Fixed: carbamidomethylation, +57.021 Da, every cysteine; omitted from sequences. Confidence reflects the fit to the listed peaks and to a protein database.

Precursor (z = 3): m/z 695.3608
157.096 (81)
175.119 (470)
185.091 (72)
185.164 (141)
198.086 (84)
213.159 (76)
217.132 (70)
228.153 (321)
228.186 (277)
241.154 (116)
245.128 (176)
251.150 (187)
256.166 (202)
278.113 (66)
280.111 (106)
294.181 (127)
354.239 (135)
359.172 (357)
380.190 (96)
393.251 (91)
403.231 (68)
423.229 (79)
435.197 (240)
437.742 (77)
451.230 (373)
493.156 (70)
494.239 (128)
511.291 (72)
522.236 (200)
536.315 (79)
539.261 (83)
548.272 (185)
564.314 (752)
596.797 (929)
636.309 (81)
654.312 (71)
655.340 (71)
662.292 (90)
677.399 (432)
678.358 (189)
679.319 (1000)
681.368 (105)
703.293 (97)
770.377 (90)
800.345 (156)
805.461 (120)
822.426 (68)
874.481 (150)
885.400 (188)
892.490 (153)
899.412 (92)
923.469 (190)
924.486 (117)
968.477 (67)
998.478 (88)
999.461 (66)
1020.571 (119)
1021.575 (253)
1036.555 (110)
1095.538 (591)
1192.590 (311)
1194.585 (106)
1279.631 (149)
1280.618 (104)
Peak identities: y2 at 294.181 | y3 at 393.251 | y5 at 655.340 | y6 at 770.377 | y7 at 885.400 | y8 at 998.478 | y9 at 1095.538 | y9++ at 548.272 | y10 at 1192.590 | y10++ at 596.797 | y11 at 1279.631 | b2 at 251.150 | b3 at 380.190 | b4 at 451.230 | b5 at 564.314 | b6 at 677.399 | b7 at 805.461 | b7++ at 403.231 | b8 at 892.490 | y9-H2O++ at 539.261 | b8-H2O at 874.481 | b8-H2O++ at 437.742 | a5 at 536.315 | int SP-CO at 157.096 | int SP at 185.091 | int DDFD at 493.156 | int PIDDFD at 703.293
Rank 1: LHEAIIQSPPIDDFDVFK
Probability correct: 99%
Formula: C97H146N22O29; Calculated mass: 2083.0626 Da; Share of listed intensity explained: 48%; Precursor neutral mass: 2083.061 Da

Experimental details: Material from Equus caballus was analysed. Recorded for this sample: material: spermatozoa (semen pellet). Digest: trypsin. For these measurements the instrument was Q Exactive HF and fragmentation was done by HCD.